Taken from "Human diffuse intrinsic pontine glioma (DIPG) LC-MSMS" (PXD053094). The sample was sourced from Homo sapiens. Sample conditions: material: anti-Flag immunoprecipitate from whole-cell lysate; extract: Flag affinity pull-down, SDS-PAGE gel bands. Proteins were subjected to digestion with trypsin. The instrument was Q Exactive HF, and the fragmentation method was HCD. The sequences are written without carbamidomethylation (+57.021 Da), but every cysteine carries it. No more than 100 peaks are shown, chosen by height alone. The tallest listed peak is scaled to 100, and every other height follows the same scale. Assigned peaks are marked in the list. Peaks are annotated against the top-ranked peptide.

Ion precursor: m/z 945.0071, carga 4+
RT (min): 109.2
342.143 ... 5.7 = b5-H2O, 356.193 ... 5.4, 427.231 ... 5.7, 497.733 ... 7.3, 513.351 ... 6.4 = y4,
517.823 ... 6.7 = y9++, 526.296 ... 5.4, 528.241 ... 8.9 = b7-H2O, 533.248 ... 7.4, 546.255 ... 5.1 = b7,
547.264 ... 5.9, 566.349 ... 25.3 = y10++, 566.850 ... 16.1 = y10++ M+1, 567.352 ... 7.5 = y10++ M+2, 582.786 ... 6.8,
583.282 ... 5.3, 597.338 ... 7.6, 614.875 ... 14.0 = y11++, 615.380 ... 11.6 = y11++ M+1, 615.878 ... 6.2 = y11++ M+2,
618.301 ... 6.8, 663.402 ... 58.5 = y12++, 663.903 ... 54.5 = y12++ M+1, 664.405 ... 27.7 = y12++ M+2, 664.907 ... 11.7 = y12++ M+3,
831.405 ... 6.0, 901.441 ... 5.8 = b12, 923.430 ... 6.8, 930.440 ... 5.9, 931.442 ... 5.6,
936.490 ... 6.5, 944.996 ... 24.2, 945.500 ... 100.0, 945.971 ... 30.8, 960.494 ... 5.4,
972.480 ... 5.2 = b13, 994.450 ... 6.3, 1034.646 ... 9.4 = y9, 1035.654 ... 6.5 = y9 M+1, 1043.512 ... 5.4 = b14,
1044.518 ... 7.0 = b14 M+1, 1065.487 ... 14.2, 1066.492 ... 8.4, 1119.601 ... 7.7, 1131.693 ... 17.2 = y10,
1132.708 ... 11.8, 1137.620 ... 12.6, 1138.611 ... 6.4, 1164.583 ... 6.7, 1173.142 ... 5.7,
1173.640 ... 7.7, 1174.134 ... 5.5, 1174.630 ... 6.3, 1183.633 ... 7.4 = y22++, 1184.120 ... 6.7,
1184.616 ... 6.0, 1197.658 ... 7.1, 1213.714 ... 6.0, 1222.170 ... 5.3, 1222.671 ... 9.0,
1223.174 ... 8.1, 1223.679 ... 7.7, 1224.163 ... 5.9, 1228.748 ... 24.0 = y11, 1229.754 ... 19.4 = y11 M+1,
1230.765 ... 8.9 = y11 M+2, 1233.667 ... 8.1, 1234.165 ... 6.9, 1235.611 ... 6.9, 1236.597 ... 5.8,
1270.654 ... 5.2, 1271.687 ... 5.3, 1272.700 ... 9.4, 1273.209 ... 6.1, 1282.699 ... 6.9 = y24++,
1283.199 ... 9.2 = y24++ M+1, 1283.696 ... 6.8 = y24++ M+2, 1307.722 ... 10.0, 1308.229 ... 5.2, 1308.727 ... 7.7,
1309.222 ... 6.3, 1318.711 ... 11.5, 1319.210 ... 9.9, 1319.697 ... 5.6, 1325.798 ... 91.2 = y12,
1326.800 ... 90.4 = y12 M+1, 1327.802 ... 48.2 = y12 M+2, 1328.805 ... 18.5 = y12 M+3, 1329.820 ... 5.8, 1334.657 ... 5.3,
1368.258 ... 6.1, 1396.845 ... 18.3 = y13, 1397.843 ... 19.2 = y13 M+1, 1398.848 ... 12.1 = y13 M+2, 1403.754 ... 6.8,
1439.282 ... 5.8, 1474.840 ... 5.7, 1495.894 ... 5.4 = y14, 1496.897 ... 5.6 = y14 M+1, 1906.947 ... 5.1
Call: GSSGASVAAAAAAAVAVVESMVTATEVAPPPPPVEVPIRK with a sodium ion in place of a proton (+21.982 Da) (unlocalised) (fairly confident)
Species: Homo sapiens
Precursor neutral mass: 3775.999 Da